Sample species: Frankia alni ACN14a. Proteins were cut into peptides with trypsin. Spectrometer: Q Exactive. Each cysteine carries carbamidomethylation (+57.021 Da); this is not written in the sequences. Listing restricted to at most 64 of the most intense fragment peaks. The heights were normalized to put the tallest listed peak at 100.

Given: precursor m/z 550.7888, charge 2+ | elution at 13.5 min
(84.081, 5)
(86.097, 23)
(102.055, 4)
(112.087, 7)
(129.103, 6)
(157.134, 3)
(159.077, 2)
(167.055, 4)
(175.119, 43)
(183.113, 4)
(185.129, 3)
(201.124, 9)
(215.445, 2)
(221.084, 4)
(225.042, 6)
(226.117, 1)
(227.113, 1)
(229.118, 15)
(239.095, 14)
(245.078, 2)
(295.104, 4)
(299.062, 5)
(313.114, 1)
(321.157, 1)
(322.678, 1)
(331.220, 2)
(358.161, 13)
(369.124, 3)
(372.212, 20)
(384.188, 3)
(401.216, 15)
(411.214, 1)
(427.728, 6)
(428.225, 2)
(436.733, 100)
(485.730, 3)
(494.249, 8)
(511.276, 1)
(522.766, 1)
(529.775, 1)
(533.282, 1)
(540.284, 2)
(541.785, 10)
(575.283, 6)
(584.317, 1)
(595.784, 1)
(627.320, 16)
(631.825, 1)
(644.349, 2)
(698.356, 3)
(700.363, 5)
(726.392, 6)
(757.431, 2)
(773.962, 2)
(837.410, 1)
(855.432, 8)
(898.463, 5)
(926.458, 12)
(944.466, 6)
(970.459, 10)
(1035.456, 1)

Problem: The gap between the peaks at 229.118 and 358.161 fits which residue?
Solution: Gap: 129.043 | Match: glutamate (E) | Residue mass: 129.043

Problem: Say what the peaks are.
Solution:
  86.10 immonium L/I
  102.06 immonium E
  112.09 immonium R-17
  175.12 y1
  201.12 a2
  229.12 b2
  245.08 internal DE
  322.68 y5^2
  358.16 b3
  372.21 y6^2
  384.19 y3-17
  401.22 y3
  427.73 y7-18^2
  428.23 y7-17^2
  436.73 y7^2
  485.73 y8-17^2
  494.25 y8^2
  541.79 prec-18^2
  627.32 y5-17
  644.35 y5
  700.36 b6
  726.39 y6-17
  855.43 y7-17
  898.46 a8
  926.46 b8
  970.46 y8-17

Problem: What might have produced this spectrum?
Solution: LDEVSRPER
Probability: 99%

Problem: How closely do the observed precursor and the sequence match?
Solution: The error is +0.8 ppm relative to the theoretical m/z of 550.7884.